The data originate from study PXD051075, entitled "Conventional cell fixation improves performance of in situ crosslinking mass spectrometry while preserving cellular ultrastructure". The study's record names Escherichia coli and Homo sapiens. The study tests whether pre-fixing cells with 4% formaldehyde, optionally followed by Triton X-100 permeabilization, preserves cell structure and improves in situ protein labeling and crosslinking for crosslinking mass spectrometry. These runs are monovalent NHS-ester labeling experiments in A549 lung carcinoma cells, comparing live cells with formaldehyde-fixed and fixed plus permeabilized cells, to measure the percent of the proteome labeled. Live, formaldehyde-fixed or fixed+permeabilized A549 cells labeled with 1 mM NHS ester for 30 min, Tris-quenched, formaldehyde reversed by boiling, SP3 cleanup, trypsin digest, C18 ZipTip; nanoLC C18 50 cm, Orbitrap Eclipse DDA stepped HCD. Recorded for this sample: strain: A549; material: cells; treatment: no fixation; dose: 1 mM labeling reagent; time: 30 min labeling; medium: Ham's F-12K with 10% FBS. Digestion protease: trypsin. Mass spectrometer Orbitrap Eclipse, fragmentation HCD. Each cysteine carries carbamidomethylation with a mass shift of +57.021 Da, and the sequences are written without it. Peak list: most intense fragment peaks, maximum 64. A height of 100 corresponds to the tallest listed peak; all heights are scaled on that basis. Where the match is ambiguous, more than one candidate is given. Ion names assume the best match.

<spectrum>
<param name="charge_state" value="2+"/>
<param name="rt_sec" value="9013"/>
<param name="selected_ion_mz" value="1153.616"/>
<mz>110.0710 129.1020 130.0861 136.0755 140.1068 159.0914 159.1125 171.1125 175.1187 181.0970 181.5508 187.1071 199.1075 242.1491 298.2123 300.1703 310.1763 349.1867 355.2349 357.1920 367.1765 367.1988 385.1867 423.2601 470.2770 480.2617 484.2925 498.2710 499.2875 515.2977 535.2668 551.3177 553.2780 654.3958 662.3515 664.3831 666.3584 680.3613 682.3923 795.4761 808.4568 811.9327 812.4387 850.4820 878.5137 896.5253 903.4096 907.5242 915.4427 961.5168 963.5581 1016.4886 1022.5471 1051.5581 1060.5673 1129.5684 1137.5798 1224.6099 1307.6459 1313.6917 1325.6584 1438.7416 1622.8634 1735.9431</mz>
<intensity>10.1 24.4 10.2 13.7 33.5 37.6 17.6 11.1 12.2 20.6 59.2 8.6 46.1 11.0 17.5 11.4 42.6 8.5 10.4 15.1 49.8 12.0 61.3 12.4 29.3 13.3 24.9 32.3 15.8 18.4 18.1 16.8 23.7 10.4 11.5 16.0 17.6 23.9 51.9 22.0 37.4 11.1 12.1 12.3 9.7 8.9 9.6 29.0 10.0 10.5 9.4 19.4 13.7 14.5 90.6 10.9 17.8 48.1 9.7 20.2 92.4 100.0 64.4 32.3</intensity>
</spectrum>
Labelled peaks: y_2 +YK = 310.18 | y_3 +I = 423.26 | y_4 +Q = 551.32 | y_5 +E = 680.36 | y_6 +K = 808.46 | y_7 +V = 907.52 | y_8 +D = 1022.55 | y_9 +D = 1137.58 | y_10 +S = 1224.61 | y_11 +T = 1325.66 | y_12 +L = 1438.74 | y_13 +K[Propionyl] = 1622.86 | y_13²⁺ = 811.93 | y_14 +L = 1735.94 | y_15²⁺ +W = 961.52 | y_17²⁺ +PT = 1060.57 | b_2 +SV = 187.11 | y_1-H2O = 129.10 | y_1-NH3 = 130.09 | y_5-H2O = 662.35 | y_11-H2O = 1307.65 | y_17-H2O²⁺ = 1051.56 | b_4-H2O = 367.20 | b_5-H2O = 553.28 | b_6-H2O = 666.36 | b_7-H2O = 850.48 | b_8-H2O = 963.56 | a_2 = 159.11 | int(PT-CO) = 171.11 | int(PT-H2O) = 181.10 | int(PT) = 199.11 | int(QI) = 242.15 | int(LK[Propionyl]) = 298.21 | int(WL) = 300.17 | int(PTW-H2O) = 367.18 | int(PTW) = 385.19 | int(WLK[Propionyl]) = 484.29 | int(PTWL) = 498.27 | int(KEQI) = 499.29 | int(PTWLK[Propionyl]) = 682.39 | int(PTWLK[Propionyl]L) = 795.48 | imm Y = 136.08 | imm W = 159.09 | y_13²⁺ iso1 = 812.44
Putative IDs:
1. SVPTWLK[Propionyl]LTSDDVKEQIYK: 90%
Modifications: propionylation on K7; Chemical formula: C106H168N24O33; Calculated monoisotopic mass: 2305.2206 Da; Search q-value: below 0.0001; Stretches of unproven order: S1-V2, P3-T4, Y18-K19